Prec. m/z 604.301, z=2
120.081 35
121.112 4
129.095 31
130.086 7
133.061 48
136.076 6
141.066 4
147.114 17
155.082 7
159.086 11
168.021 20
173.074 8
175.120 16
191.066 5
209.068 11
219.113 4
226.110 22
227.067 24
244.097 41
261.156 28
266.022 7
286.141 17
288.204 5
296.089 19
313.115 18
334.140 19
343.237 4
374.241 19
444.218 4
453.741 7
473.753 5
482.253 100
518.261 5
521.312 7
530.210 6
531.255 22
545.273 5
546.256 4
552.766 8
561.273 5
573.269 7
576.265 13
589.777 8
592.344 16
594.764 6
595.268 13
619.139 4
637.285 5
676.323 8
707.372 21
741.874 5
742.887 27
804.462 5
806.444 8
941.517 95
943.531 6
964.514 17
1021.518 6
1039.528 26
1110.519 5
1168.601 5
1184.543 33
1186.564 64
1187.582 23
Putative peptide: DQSAVDAFLNK [0.99]
Chemical formula: C52H82N14O19
Bonds covered: 8 of 10
Ions assigned: 147.114 (y1 +K), 261.156 (y2 +N), 374.241 (y3 +L), 521.312 (y4 +F), 592.344 (y5 +A), 707.372 (y6 +D), 806.444 (y7 +V), 964.514 (y9 +SA), 244.097 (b2 +DQ), 130.086 (y1-NH3), 473.753 (y9-H2O^2+), 227.067 (b2-NH3), 313.115 (b3-H2O), 286.141 (internal AVD), 334.140 (internal DAF), 120.081 (imm F)

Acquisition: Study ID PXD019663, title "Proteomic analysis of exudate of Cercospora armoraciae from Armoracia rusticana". This sample is of Cercospora armoraciae origin. Exudate collected after 20 days on PDA; cold acetone precipitation, urea/SDS solubilisation, DTT/iodoacetamide, filter-aided trypsin digestion; nano-LC C18 120 min gradient on Q Exactive, data-dependent HCD MS/MS, label-free. Recorded for this sample: material: hyphal exudate droplets; medium: potato dextrose agar; time: 20 days growth. The digest was prepared with trypsin. The measurements were made on Orbitrap Fusion Lumos.